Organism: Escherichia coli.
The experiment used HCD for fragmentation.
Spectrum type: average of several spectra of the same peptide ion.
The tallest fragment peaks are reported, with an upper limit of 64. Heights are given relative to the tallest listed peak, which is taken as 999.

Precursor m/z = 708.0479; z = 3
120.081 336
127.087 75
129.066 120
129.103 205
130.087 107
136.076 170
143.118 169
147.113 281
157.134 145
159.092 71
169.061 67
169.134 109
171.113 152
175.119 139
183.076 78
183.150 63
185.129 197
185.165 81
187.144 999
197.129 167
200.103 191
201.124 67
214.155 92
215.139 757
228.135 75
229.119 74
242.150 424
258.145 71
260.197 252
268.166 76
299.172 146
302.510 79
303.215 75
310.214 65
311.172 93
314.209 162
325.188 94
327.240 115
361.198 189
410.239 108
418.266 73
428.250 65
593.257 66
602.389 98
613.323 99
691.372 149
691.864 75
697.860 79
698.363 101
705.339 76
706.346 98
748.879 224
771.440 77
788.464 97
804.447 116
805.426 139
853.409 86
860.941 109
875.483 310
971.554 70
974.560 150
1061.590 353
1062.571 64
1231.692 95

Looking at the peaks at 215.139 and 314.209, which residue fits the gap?
The residue matching the gap of 99.070 is valine (V), residue mass 99.068.

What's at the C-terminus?
Lysine (K).

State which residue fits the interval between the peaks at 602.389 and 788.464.
The gap equals 186.075 and corresponds to tryptophan (W), which has a residue mass of 186.079.

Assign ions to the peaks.
y_1+ +K	147.113
y_2+ +L	260.197
y_3++ +I	187.144
y_6+ +SAA	602.389
y_7+ +W	788.464
y_11++	613.323
y_13++ +GV	691.372
y_14++ +N[Deamidated]	748.879
y_15++ +L	805.426
b_2+ +TL	215.139
b_3+ +V	314.209
y_1-H2O+	129.103
y_1-NH3+	130.087
y_7-NH3+	771.440
y_16-NH3++	860.941
b_2-H2O+	197.129
int(VAQ)	299.172
imm. W	159.092
y_13++ M+1	691.864

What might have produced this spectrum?
TLVAQLN[Deamidated]GVGENHWSAAILK
Posterior probability: 0.98